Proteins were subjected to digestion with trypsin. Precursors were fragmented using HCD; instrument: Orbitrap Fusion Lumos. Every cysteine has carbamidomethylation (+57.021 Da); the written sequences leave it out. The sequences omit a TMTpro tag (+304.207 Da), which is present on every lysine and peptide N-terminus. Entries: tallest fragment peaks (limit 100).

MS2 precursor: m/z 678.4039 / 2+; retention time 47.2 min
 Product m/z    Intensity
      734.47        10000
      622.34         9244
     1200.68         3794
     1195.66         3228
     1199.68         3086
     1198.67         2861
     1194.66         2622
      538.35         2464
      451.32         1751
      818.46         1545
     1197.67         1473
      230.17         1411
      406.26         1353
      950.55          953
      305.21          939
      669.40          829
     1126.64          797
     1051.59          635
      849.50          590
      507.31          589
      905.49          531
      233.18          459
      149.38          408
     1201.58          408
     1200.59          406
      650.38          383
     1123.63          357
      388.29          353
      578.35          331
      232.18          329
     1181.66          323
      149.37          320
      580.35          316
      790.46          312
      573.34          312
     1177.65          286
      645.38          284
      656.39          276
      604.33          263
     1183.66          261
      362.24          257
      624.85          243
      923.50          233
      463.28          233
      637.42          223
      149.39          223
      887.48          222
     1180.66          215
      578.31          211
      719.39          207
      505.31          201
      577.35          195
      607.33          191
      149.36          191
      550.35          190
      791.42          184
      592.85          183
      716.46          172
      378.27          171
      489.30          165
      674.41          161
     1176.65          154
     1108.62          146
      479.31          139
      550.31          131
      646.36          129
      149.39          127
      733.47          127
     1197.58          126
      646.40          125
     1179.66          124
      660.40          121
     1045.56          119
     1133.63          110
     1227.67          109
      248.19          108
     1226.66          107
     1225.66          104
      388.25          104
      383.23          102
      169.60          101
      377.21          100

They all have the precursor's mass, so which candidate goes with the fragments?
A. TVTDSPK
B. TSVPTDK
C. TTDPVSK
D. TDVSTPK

TTDPVSK, candidate C.

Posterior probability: 0.99
What each peak is: 305.21 -> tag ion | 378.27 -> a1 | 406.26 -> b1 | 451.32 -> y1 | 479.31 -> a2 | 489.30 -> b2-H2O | 507.31 -> b2 | 538.35 -> y2 | 604.33 -> b3-H2O | 622.34 -> b3 | 637.42 -> y3 | 669.40 -> parent-H2O^2+ | 716.46 -> y4-H2O | 719.39 -> b4 | 734.47 -> y4 | 790.46 -> a5 | 818.46 -> b5 | 849.50 -> y5 | 887.48 -> b6-H2O | 905.49 -> b6 | 950.55 -> y6